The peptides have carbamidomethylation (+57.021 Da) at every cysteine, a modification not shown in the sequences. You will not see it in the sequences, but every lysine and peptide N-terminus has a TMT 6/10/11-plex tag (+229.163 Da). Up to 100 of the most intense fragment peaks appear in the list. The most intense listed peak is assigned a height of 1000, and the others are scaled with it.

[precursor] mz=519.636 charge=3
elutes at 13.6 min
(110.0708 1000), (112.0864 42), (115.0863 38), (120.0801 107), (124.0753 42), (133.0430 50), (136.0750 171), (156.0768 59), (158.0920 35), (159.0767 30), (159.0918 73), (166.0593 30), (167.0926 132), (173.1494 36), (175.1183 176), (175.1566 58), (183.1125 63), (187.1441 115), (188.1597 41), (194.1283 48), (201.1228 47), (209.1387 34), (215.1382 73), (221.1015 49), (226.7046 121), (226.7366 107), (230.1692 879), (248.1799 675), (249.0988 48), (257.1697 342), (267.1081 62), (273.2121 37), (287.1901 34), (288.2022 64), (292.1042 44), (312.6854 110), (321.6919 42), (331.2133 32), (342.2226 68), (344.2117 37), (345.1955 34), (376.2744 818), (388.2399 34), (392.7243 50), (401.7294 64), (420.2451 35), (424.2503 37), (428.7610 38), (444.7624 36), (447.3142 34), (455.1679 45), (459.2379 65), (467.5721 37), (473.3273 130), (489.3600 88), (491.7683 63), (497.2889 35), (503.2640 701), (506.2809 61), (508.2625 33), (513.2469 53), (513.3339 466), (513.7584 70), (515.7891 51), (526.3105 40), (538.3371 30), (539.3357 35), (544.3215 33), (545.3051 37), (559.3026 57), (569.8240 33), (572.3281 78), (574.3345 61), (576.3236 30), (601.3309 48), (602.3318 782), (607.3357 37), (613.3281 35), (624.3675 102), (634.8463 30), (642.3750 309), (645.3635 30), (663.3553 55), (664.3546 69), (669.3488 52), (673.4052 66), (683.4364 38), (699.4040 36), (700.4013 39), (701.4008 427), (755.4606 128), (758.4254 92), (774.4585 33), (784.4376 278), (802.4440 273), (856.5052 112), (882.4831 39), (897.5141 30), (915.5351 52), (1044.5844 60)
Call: TGDVVTIEHK (99%)
Modified residues: only the fixed ones
Cleavages seen: 9 of 9
Measured neutral mass: 1555.886 Da
Residues the ladder does not order: none
Fragment annotation:
110.0708 H immonium
183.1125 internal-VT-H2O
187.1441 internal-TI-CO
201.1228 internal-VT
215.1382 internal-TI
230.1692 cleaved tag
249.0988 internal-EH-H2O
257.1697 y2 2+
267.1081 internal-EH
312.6854 y3-H2O 2+
321.6919 y3 2+
331.2133 b1
376.2744 y1
388.2399 b2
420.2451 y5-NH3 2+
428.7610 y5 2+
503.2640 b3
513.3339 y2
574.3345 a4
602.3318 b4
624.3675 y3-H2O
642.3750 y3
673.4052 a5
701.4008 b5
755.4606 y4
774.4585 a6
784.4376 b6-H2O
802.4440 b6
856.5052 y5
897.5141 b7-H2O
915.5351 b7
1044.5844 b8

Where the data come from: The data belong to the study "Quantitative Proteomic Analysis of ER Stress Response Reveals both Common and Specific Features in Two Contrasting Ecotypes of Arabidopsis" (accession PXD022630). organism=Arabidopsis thaliana. Conditions of this sample: material: whole seedlings. Enzymatic digestion was performed using trypsin. Fragmentation was carried out by HCD, with Q Exactive as the instrument.